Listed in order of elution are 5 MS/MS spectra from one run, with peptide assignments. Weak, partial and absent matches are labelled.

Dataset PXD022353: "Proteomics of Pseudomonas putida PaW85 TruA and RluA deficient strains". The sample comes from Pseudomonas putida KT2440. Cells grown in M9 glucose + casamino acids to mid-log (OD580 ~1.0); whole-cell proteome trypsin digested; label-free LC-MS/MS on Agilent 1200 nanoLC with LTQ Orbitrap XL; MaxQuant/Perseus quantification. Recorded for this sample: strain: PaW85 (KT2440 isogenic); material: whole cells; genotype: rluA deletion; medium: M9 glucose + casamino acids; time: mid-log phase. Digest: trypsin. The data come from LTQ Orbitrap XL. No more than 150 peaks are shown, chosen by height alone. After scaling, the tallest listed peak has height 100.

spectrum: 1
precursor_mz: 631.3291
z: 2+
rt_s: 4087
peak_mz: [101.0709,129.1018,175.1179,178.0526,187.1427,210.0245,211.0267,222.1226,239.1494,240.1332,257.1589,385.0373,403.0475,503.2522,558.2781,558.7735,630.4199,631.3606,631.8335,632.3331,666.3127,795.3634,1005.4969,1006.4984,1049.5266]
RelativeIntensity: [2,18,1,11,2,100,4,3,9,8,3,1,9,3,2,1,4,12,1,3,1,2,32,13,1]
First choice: KQPLETFNER
Conf.: 90%
Precursor mass error: -2.1 ppm | Cleavages seen: 4 of 9 | Observed mass: 1260.644 Da
Matched peaks:
101.0709,imm Q
175.1179,y(1)
239.1494,b(2)-H2O
240.1332,b(2)-NH3
257.1589,b(2)
503.2522,y(8)^2
558.2781,y(9)-H2O^2
666.3127,y(5)
795.3634,y(6)
1005.4969,y(8)
1006.4984,y(8) M+1

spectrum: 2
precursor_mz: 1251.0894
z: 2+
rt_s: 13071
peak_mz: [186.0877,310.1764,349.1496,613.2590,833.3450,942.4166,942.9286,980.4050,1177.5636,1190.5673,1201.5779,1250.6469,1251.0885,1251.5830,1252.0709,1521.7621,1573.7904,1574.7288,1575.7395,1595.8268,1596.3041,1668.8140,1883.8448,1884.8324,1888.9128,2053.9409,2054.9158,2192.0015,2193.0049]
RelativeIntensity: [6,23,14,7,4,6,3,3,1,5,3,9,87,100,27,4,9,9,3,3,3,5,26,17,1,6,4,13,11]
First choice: ANYVGLPC[+57.0215]VDRYIFGYGMDYK
Conf.: 90%
Precursor mass error: +3.5 ppm | Cleavages seen: 8 of 20 | Observed mass: 2500.164 Da
Matched peaks:
186.0877,b(2)
310.1764,y(2)
349.1496,b(3)
613.2590,y(5)
833.3450,y(7)
942.4166,y(15)^2
980.4050,y(8)
1251.0885,prec^2
1251.5830,prec^2 M+1
1521.7621,b(13)
1668.8140,b(14)
1883.8448,y(15)
1884.8324,y(15) M+1
1888.9128,b(16)
2053.9409,y(17)
2192.0015,b(19)
2193.0049,b(19) M+1

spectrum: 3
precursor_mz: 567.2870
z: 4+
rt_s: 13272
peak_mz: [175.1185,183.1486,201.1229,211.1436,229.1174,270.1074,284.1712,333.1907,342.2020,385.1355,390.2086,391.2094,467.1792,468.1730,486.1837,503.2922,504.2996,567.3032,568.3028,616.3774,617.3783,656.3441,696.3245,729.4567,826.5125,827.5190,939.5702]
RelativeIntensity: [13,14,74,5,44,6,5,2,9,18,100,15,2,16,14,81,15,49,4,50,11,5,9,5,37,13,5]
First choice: DLLSTYDFPGDDTPIIIGSAR
Conf.: 99%
Precursor mass error: +1.1 ppm | Cleavages seen: 10 of 20 | Observed mass: 2265.119 Da
Matched peaks:
175.1185,y(1)
183.1486,internal PI-CO
201.1229,a(2)
211.1436,internal PI
229.1174,b(2)
270.1074,internal PGD
333.1907,y(3)
342.2020,b(3)
385.1355,internal PGDD
390.2086,y(4)
391.2094,y(4) M+1
467.1792,internal STYD
486.1837,internal PGDDT
503.2922,y(5)
504.2996,y(5) M+1
616.3774,y(6)
617.3783,y(6) M+1
656.3441,y(13)^2
729.4567,y(7)
826.5125,y(8)
827.5190,y(8) M+1

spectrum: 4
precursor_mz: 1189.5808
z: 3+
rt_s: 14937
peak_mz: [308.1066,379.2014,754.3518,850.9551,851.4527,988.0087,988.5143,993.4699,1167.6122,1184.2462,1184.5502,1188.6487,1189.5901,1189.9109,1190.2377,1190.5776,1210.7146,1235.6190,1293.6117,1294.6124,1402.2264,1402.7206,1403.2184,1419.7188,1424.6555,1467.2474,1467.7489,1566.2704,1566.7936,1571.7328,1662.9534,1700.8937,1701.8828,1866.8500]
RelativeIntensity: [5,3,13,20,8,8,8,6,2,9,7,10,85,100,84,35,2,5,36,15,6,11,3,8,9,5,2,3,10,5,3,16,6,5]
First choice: FC[+57.0215]QAQEGNEAVKEFVEPLAAINKEWGELTMK
Conf.: 45%
Close rivals: FC[+57.0215]QAQEGNEAVKEFVEPLAALNKEWGELTMK 45%
I/L variants: identical fragment masses.
Observed mass: 3565.721 Da
Matched peaks, assuming the first:
308.1066,b(2)
379.2014,y(3)
850.9551,y(15)^2
851.4527,y(15)^2 M+1
993.4699,y(8)
1235.6190,y(10)
1402.2264,y(25)^2
1402.7206,y(12)-NH3
1419.7188,y(12)
1566.2704,y(28)^2
1700.8937,y(15)
1701.8828,y(15) M+1
1866.8500,b(16)

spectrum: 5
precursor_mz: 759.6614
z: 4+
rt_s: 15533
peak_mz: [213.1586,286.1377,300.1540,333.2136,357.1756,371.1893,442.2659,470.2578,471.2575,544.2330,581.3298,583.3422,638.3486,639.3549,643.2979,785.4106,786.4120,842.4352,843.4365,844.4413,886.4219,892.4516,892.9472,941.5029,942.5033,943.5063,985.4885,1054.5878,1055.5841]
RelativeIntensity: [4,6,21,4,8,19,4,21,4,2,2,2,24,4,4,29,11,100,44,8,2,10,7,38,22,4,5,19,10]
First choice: ALDAVIESVTGALKQGDDVVLVGFGTFSVK
Conf.: 90%
Precursor mass error: -2.0 ppm | Cleavages seen: 12 of 29 | Observed mass: 3034.616 Da
Matched peaks:
213.1586,internal VI
286.1377,internal DAV
300.1540,b(3)
333.2136,y(3)
371.1893,b(4)
442.2659,a(5)
470.2578,b(5)
471.2575,b(5) M+1
581.3298,y(5)
583.3422,b(6)
638.3486,y(6)
639.3549,y(6) M+1
785.4106,y(7)
786.4120,y(7) M+1
842.4352,y(8)
843.4365,y(8) M+1
844.4413,y(8) M+2
892.4516,b(18)^2
892.9472,b(18)^2 M+1
941.5029,y(9)
942.5033,y(9) M+1
943.5063,y(9) M+2
1054.5878,y(10)
1055.5841,y(10) M+1